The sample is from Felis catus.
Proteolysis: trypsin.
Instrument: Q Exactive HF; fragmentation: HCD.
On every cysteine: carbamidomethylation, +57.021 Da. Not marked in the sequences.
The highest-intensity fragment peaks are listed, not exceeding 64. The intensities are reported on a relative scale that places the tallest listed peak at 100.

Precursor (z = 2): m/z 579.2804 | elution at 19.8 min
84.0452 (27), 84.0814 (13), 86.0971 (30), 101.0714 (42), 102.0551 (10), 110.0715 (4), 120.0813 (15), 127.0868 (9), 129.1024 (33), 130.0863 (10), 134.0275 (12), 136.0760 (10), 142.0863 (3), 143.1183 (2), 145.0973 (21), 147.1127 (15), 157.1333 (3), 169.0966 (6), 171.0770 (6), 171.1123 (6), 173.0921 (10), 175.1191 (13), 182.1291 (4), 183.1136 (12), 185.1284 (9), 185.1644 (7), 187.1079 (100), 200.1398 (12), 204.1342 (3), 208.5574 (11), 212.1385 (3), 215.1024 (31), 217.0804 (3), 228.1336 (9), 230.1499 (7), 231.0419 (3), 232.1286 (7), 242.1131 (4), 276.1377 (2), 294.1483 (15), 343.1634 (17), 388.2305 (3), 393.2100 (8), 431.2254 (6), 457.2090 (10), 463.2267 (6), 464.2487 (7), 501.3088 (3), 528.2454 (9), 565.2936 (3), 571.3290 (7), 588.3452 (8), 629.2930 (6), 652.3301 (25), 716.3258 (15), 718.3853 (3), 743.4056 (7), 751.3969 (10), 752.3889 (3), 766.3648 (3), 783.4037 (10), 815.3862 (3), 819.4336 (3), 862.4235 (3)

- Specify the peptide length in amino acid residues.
  Residue count: 10.

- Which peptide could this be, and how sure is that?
  * DVQVSTAYM[Oxidation]K, probability 99%

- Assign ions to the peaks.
  187.1079	a2
101.0714	Imm-Q
129.1024	y1-H2O
215.1024	b2
84.0452	Imm-Q-NH3
652.3301	y6-CH4SO
343.1634	b3
147.1127	y1
716.3258	y6
294.1483	y2
84.0814	Imm-K-NH3
457.2090	y3
130.0863	y1-NH3
136.0760	Imm-Y
751.3969	y7-CH4SO
528.2454	y4
393.2100	y3-CH4SO
230.1499	y2-CH4SO
464.2487	y4-CH4SO
463.2267	y8-H2O²⁺
629.2930	y5
815.3862	y7
565.2936	y5-CH4SO
276.1377	y2-H2O

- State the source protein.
  TPD52 like 2 (TPD52L2, A0ABI7WT49), residues 99 to 108.

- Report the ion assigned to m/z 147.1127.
  The signal at m/z 147.1127 is annotated y1: the last residue (K), charge 1+.

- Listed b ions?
  b2 and b3.

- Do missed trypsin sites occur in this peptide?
  No missed cleavages.